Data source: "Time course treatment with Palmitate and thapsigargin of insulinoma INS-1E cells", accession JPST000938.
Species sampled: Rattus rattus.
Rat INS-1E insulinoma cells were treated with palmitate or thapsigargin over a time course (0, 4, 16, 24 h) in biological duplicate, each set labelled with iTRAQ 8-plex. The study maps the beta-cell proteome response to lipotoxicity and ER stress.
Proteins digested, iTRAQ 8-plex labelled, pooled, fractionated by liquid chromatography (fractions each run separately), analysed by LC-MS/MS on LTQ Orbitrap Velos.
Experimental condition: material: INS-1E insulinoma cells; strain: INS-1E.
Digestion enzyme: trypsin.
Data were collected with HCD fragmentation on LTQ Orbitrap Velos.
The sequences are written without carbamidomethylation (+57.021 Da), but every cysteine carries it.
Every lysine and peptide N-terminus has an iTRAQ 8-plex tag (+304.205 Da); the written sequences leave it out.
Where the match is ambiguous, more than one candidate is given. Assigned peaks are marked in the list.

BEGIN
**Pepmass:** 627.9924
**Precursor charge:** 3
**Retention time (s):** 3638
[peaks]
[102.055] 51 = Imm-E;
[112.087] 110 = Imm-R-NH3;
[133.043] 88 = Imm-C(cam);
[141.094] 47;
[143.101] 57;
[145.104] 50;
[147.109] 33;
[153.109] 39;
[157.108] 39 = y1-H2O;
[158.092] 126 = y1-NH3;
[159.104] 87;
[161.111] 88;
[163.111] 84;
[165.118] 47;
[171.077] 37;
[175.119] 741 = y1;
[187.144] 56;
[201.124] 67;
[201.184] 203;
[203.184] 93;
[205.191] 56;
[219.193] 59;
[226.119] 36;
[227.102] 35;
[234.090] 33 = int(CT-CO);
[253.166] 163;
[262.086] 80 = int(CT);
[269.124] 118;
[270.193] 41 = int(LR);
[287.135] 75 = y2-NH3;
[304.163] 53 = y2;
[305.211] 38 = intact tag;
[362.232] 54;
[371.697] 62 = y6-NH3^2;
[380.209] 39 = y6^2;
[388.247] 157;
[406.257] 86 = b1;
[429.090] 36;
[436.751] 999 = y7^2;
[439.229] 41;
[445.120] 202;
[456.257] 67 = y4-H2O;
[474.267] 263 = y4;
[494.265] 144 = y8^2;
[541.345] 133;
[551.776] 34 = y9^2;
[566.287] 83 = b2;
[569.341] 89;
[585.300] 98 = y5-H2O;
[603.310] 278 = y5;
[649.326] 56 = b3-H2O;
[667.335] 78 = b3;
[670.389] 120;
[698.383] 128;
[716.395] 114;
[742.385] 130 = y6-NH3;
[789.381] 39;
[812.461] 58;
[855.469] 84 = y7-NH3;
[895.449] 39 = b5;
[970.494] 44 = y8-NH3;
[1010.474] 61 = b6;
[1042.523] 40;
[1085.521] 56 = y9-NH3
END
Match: TCTLDDLREGIER, secure
Modified residues: only the fixed ones; Elemental formula: C70[13C]7H132N23[15N]O28S; From protein: Vacuolar protein sorting 13 homolog C (Vps13c, A0A8I5ZMR7); Location: 1969-1981; Measured neutral mass: 1880.955 Da; Residues the ladder does not order: G10-I11